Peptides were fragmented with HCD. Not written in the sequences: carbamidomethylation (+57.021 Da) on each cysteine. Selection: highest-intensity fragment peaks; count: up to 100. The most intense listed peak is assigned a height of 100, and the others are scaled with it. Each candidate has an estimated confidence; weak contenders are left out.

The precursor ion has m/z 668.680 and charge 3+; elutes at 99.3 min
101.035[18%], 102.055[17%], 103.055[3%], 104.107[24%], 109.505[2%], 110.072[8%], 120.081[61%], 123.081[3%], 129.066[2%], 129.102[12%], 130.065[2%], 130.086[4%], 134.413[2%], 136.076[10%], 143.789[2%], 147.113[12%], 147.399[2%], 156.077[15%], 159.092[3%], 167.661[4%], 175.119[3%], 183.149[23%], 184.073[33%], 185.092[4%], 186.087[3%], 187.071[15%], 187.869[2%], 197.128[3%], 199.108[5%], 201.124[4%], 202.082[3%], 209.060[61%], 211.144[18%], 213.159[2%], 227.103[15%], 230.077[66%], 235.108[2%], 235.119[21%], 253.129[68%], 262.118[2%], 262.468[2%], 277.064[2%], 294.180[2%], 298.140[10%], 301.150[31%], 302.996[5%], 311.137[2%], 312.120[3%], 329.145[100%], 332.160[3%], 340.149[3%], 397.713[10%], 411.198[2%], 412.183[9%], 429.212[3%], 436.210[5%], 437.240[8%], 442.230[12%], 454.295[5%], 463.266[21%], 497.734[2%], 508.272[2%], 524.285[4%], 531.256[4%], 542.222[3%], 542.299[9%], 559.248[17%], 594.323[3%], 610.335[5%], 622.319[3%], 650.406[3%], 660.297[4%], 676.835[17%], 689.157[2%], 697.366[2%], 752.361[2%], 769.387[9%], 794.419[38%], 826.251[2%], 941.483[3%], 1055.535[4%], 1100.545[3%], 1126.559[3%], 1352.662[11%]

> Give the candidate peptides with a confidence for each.
(+43.01)-GEVLPLPEANFPSFPLPH [99%]

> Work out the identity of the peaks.
  156.077 y1
  253.129 y2
  463.266 y4
  610.335 y5
  697.366 y6
  794.419 y7
  397.713 y7^2
  941.483 y8
  1055.535 y9
  1126.559 y10
  1352.662 y12
  676.835 y12^2
  101.035 b1
  230.077 b2
  329.145 b3
  442.230 b4
  235.119 y2-H2O
  311.137 b3-H2O
  202.082 a2
  301.150 a3
  183.149 internal-LP-CO
  185.092 internal-PS
  186.087 internal-AN
  199.108 internal-PE-CO
  211.144 internal-LP
  213.159 internal-VL
  227.103 internal-PE
  235.108 internal-SF
  262.118 internal-NF
  298.140 internal-PEA
  332.160 internal-FPS
  412.183 internal-PEAN
  429.212 internal-PSFP
  437.240 internal-PLPE
  542.299 internal-PSFPL
  559.248 internal-PEANF
  622.319 internal-PLPEAN
  102.055 immonium E
  110.072 immonium H
  120.081 immonium F

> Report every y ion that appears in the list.
y1, y2, y4, y5, y6, y7, y8, y9, y10 and y12.

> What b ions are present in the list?
b1, b2, b3 and b4.

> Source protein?
Histidine-rich glycoprotein (HRG, P04196), residues 467 to 484.